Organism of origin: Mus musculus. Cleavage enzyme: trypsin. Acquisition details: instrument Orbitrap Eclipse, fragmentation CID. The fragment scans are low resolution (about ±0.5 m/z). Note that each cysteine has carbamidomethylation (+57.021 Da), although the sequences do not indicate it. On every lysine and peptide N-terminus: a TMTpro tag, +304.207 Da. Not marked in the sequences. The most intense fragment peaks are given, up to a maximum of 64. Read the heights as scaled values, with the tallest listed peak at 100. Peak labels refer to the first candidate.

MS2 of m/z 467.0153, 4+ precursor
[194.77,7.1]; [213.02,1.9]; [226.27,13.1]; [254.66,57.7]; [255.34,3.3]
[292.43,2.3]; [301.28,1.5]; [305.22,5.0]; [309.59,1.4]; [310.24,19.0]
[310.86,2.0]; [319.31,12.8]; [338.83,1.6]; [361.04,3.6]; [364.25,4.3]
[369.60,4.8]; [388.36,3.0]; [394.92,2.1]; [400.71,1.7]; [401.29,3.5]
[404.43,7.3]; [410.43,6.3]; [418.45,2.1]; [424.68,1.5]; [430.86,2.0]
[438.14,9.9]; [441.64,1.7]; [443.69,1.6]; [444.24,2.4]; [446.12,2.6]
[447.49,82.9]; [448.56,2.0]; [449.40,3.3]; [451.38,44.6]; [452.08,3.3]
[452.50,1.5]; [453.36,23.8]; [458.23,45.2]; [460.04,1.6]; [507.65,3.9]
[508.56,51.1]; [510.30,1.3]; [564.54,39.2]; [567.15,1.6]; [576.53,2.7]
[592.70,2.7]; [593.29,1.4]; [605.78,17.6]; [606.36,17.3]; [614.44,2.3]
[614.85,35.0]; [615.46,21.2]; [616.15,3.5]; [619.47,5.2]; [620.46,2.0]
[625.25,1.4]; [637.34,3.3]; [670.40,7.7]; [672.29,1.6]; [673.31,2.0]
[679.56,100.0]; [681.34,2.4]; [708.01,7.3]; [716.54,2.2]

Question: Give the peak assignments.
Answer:
| m/z | ion |
|---|---|
| 226.27 | y1^2 |
| 319.31 | y3^2 |
| 447.49 | b2 |
| 448.56 | b2+i |
| 451.38 | y1 |
| 508.56 | y2 |
| 564.54 | b8^2 |
| 576.53 | b3 |
| 614.85 | b9^2 |
| 619.47 | y3-H2O |
| 620.46 | y3-H2O+i |
| 679.56 | b10^2 |
| 708.01 | b11^2 |

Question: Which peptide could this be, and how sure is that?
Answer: AAEFHPGLTEGK 0.99

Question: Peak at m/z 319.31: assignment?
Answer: m/z 319.31: y3^2, the last 3 residues (EGK), charge 2+.

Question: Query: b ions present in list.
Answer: b2, b3, b8, b9, b10 and b11.

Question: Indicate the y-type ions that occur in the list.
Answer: y1, y2 and y3.

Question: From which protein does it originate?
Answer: Isoform 4 of Microtubule-associated protein 4 (Map4, P27546-4), residues 130 to 141 (shared; other genes: 1).